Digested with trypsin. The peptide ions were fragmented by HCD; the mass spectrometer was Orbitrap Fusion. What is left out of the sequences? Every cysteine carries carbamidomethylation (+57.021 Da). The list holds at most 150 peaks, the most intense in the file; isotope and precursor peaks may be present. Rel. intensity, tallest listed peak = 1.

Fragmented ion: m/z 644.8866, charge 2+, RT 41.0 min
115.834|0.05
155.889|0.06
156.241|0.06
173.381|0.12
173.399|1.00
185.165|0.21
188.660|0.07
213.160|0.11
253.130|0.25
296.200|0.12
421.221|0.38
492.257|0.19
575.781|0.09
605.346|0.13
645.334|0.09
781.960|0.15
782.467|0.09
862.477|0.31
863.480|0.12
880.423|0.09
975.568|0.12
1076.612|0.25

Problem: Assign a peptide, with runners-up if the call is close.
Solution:
- VITLGSLLAPAPH, secure

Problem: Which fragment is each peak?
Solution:
253.13  y2
421.22  y4
492.26  y5
605.35  y6
862.48  y9
975.57  y10
1076.61  y11
213.16  b2
296.20  b3-18
185.17  a2
863.48  y9 13C

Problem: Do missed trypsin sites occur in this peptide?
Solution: No, none.